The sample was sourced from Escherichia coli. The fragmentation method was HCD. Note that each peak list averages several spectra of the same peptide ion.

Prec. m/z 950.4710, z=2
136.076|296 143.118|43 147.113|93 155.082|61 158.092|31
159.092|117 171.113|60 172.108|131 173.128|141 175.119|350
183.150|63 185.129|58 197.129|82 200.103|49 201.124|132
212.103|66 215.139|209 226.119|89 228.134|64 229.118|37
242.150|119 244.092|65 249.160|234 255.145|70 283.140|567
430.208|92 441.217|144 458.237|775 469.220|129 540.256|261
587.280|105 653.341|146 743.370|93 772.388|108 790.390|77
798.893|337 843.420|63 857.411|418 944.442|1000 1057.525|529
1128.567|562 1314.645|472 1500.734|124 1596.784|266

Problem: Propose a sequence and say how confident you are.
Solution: GVFPGQWALSGGGVEPGER
Confidence: good, 90%
Alternative assignments: GVFPGQWAISGGGVEPGER (speculative, 5%)

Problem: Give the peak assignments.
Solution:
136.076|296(unassigned) 143.118|43(unassigned) 147.113|93(unassigned) 155.082|61(int PG) 158.092|31(y1-NH3)
159.092|117(imm. W) 171.113|60(unassigned) 172.108|131(unassigned) 173.128|141(int LS-CO) 175.119|350(y1)
183.150|63(unassigned) 185.129|58(int AL) 197.129|82(unassigned) 200.103|49(unassigned) 201.124|132(int LS)
212.103|66(unassigned) 215.139|209(unassigned) 226.119|89(unassigned) 228.134|64(unassigned) 229.118|37(int VE)
242.150|119(unassigned) 244.092|65(unassigned) 249.160|234(unassigned) 255.145|70(unassigned) 283.140|567(int PGQ)
430.208|92(int FPGQ) 441.217|144(unassigned) 458.237|775(b5) 469.220|129(int PGQW) 540.256|261(int PGQWA)
587.280|105(y5) 653.341|146(int PGQWAL) 743.370|93(y7) 772.388|108(unassigned) 790.390|77(unassigned)
798.893|337(y16++) 843.420|63(b8) 857.411|418(y9) 944.442|1000(y10) 1057.525|529(y11)
1128.567|562(y12) 1314.645|472(y13) 1500.734|124(unassigned) 1596.784|266(b17)

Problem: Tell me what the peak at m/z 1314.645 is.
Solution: m/z 1314.645 is assigned as y13, that is, the last 13 residues (WALSGGGVEPGER), charge 1+.

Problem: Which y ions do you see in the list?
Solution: y1, y5, y7, y9, y10, y11, y12, y13 and y16.

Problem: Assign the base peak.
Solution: Ion: y10. m/z: 944.442. Corresponds to the last 10 residues (SGGGVEPGER), charge 1+.

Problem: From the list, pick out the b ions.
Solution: b5, b8 and b17.